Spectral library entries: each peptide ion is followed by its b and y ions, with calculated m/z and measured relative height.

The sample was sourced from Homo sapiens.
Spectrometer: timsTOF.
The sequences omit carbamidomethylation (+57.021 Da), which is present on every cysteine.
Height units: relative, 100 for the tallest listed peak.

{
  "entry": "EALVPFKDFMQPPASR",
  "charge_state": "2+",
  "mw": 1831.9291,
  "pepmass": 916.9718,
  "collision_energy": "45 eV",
  "peak_list": [[314.171, 58, "b3"], [527.294, 47, "y5"], [786.393, 81, "y7"], [900.483, 100, "b8"], [1048.488, 29, "y9"], [1420.704, 48, "y12"]]
}

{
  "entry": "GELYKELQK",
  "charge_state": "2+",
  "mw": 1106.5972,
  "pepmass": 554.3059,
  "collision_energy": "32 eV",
  "peak_list": [[388.255, 50, "y3"], [517.298, 69, "y4"], [645.393, 20, "y5"], [720.356, 91, "b6"], [808.456, 84, "y6"], [833.440, 46, "b7"], [921.540, 28, "y7"], [961.499, 100, "b8"]]
}

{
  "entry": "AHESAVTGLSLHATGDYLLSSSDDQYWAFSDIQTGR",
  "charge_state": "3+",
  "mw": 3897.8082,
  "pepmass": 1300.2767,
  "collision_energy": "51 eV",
  "peak_list": [[776.390, 56, "y7"], [912.450, 100, "b18++"], [923.458, 39, "y8"], [968.992, 87, "b19++"], [1157.053, 57, "b23++"]]
}

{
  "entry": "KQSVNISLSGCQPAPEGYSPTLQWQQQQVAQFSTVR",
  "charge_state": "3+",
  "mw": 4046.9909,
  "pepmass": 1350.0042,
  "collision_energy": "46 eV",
  "peak_list": [[462.267, 97, "y4"], [670.388, 78, "b6"], [737.394, 100, "y6"], [757.420, 62, "b7"], [808.431, 53, "y7"], [870.504, 50, "b8"], [907.500, 60, "y8"], [1023.032, 75, "y17++"], [1158.070, 64, "b22++"], [1222.100, 75, "b23++"], [1605.813, 32, "y13"]]
}

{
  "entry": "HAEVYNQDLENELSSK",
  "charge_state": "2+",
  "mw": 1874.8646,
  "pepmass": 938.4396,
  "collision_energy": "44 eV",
  "peak_list": [[434.261, 100, "y4"], [437.214, 69, "b4"], [563.304, 93, "y5"], [677.346, 67, "y6"], [842.379, 72, "b7"], [919.473, 89, "y8"], [1070.490, 49, "b9"], [1162.559, 78, "y10"]]
}

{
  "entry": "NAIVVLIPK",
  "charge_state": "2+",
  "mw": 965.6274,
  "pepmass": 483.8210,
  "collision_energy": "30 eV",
  "peak_list": [[244.166, 62, "y2"], [299.171, 100, "b3"], [357.250, 50, "y3"], [470.334, 20, "y4"], [569.402, 48, "y5"], [610.392, 33, "b6"], [668.471, 53, "y6"], [781.555, 45, "y7"]]
}

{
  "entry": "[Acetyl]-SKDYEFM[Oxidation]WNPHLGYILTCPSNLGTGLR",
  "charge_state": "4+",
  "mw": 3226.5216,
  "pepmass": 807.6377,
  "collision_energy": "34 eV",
  "peak_list": [[446.272, 67, "y4"], [457.756, 93, "y9++"], [503.294, 44, "y5"], [537.772, 85, "y10++"], [616.378, 55, "y6"], [730.421, 55, "y7"], [811.422, 41, "y15++"], [817.453, 49, "y8"], [914.505, 100, "y9"], [1074.536, 66, "y10"], [1175.584, 32, "y11"]]
}

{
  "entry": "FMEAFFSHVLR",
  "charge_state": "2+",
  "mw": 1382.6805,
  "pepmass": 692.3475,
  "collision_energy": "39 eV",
  "peak_list": [[387.271, 17, "y3"], [408.159, 91, "b3"], [479.196, 37, "b4"], [524.330, 49, "y4"], [611.362, 100, "y5"], [758.431, 90, "y6"], [905.499, 54, "y7"], [976.536, 42, "y8"], [1105.579, 80, "y9"]]
}

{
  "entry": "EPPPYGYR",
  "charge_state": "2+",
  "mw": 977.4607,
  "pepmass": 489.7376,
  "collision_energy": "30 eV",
  "peak_list": [[324.155, 48, "b3"], [395.204, 65, "y3"], [558.267, 46, "y4"], [655.320, 100, "y5"], [752.373, 61, "y6"]]
}

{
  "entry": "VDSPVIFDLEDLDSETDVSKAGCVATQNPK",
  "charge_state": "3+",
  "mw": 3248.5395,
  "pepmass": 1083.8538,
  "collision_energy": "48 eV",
  "peak_list": [[459.229, 22, "y8++"], [486.267, 97, "y4"], [587.306, 100, "y11++"], [587.315, 95, "y5"], [737.870, 75, "y14++"], [1068.000, 70, "y20++"]]
}

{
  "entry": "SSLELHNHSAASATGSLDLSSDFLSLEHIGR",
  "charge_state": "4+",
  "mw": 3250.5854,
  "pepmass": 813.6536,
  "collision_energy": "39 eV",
  "peak_list": [[417.198, 45, "b4"], [482.283, 77, "y4"], [503.241, 20, "b9++"], [574.278, 60, "b11++"], [617.794, 100, "b12++"], [680.846, 84, "y12++"], [724.410, 50, "y6"], [737.388, 58, "y13++"], [781.384, 51, "b7"], [811.442, 93, "y7"], [889.919, 23, "b18++"], [894.960, 86, "y16++"], [923.471, 83, "y17++"], [924.526, 49, "y8"], [946.461, 82, "b19++"], [1033.493, 17, "b21++"], [1091.006, 39, "b22++"]]
}

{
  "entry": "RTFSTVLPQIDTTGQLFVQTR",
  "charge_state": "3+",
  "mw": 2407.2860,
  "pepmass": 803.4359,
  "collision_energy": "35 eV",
  "peak_list": [[404.225, 82, "y3"], [515.788, 100, "b9++"], [593.304, 72, "b5"], [650.362, 42, "y5"], [692.373, 38, "b6"], [763.446, 33, "y6"], [802.426, 92, "y14++"], [805.457, 41, "b7"], [879.973, 62, "b16++"], [948.526, 62, "y8"], [1030.568, 23, "b9"]]
}